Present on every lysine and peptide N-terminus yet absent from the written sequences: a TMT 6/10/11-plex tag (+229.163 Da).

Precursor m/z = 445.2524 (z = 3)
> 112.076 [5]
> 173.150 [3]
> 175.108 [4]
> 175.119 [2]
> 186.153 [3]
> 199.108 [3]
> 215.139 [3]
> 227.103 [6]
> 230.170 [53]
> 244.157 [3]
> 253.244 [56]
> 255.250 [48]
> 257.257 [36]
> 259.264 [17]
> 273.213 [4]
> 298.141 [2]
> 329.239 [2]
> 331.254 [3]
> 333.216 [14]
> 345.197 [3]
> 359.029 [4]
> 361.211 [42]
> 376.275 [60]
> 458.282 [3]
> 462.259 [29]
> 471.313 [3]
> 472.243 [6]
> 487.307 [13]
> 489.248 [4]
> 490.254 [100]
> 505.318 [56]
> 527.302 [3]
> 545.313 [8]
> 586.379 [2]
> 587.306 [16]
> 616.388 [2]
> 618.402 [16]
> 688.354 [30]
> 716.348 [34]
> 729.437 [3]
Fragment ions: 376.28 (y1 +K); 505.32 (y2 +E); 618.40 (y3 +L); 361.21 (b1 +M); 490.25 (b2 +E); 587.31 (b3 +P); 716.35 (b4 +E); 487.31 (y2-18); 244.16 (y2-18^2+); 729.44 (y4-18); 472.24 (b2-18); 333.22 (a1); 462.26 (a2); 688.35 (a4); 199.11 (int(EP-28)); 227.10 (int(EP)); 230.17 (tag ion)
Peptide call: MEPELEK (confidence 0.99)
Elemental formula: C53[13C]8H102N10[15N]2O18S; Calculated monoisotopic mass: 1332.7365 Da; Mass error: -0.8 ppm; Matched intensity: 69%; Backbone bonds with an ion: 6 of 6; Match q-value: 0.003; Precursor neutral mass: 1332.735 Da

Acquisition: The sample comes from Lathyrus oleraceus subsp. oleraceus. Sample details: material: seed protein isolate. Proteins were digested with trypsin. These spectra were measured on Q Exactive.